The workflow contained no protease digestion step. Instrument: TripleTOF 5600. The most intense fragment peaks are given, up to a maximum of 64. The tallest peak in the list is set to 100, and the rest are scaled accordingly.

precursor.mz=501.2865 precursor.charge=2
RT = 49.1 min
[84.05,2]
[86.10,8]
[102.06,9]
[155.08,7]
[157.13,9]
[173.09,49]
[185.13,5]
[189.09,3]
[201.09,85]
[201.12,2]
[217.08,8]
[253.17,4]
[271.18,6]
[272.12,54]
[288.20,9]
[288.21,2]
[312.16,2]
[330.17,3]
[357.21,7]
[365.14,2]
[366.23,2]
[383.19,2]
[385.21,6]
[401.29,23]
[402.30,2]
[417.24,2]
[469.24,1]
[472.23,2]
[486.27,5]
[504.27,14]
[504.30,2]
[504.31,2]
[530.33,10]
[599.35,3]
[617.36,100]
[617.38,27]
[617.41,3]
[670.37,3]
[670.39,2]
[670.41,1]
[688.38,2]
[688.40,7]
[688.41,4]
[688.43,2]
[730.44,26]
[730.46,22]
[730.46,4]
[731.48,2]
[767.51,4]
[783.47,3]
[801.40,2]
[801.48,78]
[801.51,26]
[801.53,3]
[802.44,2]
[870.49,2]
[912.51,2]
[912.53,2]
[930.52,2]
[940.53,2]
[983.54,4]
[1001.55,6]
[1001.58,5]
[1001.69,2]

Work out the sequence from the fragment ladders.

For precursor m/z 501.2865 and charge 2+: neutral mass 1000.558 Da.

Stepping through the y ions from the C-terminus, beginning from water plus a proton (19.018):
y2 288.20: +269.18 = a gap that could be L/I + R
y3 401.29: +113.09 = L/I
y4 530.33: +129.04 = E
y5 617.36: +87.03 = S
y6 730.44: +113.08 = L/I
y7 801.48: +71.04 = A
y8 930.52: +129.04 = E
What remains between the final y ion and the whole peptide (MH+)? 71.05 = A

In the b series, reading runs from the N-terminus and begins at a proton (1.007):
b2 201.09: +200.08 = a gap that could be A + E
b3 272.12: +71.03 = A
b4 385.21: +113.09 = L/I
b5 472.23: +87.02 = S

These singly charged ions give only part of the sequence: AEALSEL[269.18 Da]. Mass does not tell L from I, so L stands for either.

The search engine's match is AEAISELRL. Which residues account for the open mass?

RL accounts for the 269.18 gap (calc. 269.185).
The whole peptide comes to 1000.555 Da, against 1000.558 measured.

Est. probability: 0.99
Assigned peaks: 288.20 [y(2)], 401.29 [y(3)], 530.33 [y(4)], 617.36 [y(5)], 730.44 [y(6)], 801.48 [y(7)], 930.52 [y(8)], 201.09 [b(2)], 272.12 [b(3)], 385.21 [b(4)], 472.23 [b(5)], 271.18 [y(2)-NH3], 599.35 [y(5)-H2O], 357.21 [y(6)-NH3++], 783.47 [y(7)-H2O], 912.51 [y(8)-H2O], 173.09 [a(2)], 1001.55 [p], 157.13 [AI-CO internal], 185.13 [AI internal], 189.09 [SE-CO internal], 217.08 [SE internal], 330.17 [ISE internal], 486.27 [SELR internal], 86.10 [immonium L/I]